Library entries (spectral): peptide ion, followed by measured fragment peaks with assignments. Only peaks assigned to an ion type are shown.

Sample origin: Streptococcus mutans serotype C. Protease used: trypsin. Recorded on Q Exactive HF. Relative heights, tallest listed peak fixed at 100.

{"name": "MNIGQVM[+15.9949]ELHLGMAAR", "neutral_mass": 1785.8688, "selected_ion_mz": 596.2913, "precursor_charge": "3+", "peakList": {"175.117": [18, "y1"], "218.095": [8, "a2"], "229.063": [25, "b2-NH3"], "246.089": [100, "b2"], "285.154": [12, "int(NIG)"], "299.169": [11, "int(IGQ)"], "317.192": [12, "y3"], "376.152": [7, "int(VM[+15.9949]E)"], "378.202": [12, "y7++"], "448.233": [8, "y4"], "505.252": [66, "y5"], "540.783": [12, "y10-CH4SO++"], "572.778": [15, "y10++"], "590.316": [12, "y11-CH4SO++"], "618.335": [59, "y6"], "622.314": [16, "y11++"], "682.855": [19, "y13-CH4SO++"], "714.853": [27, "y13++"], "755.392": [81, "y7"], "868.476": [34, "y8"], "997.516": [33, "y9"], "1080.557": [35, "y10-CH4SO"], "1144.546": [17, "y10"], "1179.619": [12, "y11-CH4SO"]}}
Probability correct: 0.90

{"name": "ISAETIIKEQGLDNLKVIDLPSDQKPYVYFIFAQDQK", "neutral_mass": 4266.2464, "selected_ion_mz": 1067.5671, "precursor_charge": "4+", "peakList": {"300.119": [9, "int(PSD)"], "360.191": [13, "int(PYV)"], "389.167": [7, "int(SAET)"], "390.197": [11, "y3"], "401.203": [8, "b4"], "484.240": [23, "b5-H2O"], "502.248": [15, "b5"], "518.255": [10, "y4"], "556.269": [22, "int(PSDQK)"], "589.289": [17, "y5"], "597.322": [19, "b6-H2O"], "615.333": [20, "b6"], "710.400": [4, "b7-H2O"], "728.420": [4, "b7"], "736.360": [25, "y6"], "783.405": [9, "int(PYVYFI)"], "849.445": [17, "y7"], "985.546": [11, "b9"], "996.519": [25, "y8"], "1037.506": [12, "y17++"], "1113.608": [12, "b10"], "1159.578": [37, "y9"], "1247.168": [10, "b23++"], "1258.648": [24, "y10"], "1398.741": [9, "b13"], "1421.703": [4, "y11"], "1518.765": [96, "y12"], "1519.759": [100, "y12 isotope"], "1625.859": [9, "b15"]}}
Probability correct: 0.99